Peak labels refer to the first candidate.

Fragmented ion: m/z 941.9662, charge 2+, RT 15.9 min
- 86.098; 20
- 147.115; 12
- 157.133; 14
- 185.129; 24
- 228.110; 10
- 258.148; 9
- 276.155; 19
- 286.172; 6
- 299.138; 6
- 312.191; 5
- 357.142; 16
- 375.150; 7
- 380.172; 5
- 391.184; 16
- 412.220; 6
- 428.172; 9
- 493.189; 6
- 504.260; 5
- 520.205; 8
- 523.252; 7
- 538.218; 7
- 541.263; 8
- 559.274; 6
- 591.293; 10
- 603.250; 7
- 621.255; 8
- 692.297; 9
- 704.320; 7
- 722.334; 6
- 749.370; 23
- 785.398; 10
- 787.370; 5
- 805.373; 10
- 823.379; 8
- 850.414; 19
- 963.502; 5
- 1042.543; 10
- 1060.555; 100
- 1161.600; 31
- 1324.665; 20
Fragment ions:
86.098: L/I immonium
147.115: y1
157.133: a2
185.129: b2
258.148: y2-18
276.155: y2
286.172: b3
312.191: internal TPL
375.150: internal TGSE
391.184: y3
412.220: b5-18
504.260: y4
541.263: b6-18
559.274: b6
591.293: y5
704.320: b7-18
722.334: b7
749.370: y7
805.373: b8-18
823.379: b8
850.414: y8
963.502: y9
1042.543: y10-18
1060.555: y10
1161.600: y11
1324.665: y12
Candidates, best first:
1) IATGSEYTPLTGTSIDEK: 99%
PTMs: none
Calculated mass: 1881.9208 Da
Intensity explained: 78%
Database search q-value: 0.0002
Neutral mass: 1881.918 Da
Specificity: one end was not made by the enzyme

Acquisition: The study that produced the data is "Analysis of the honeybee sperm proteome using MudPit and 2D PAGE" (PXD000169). The analysed material came from Apis mellifera. Sample conditions: material: sperm; time: adult male, 2-3 weeks after emergence; method: MudPIT, strong cation exchange then C18, Agilent QTOF. The enzyme used for digestion was trypsin.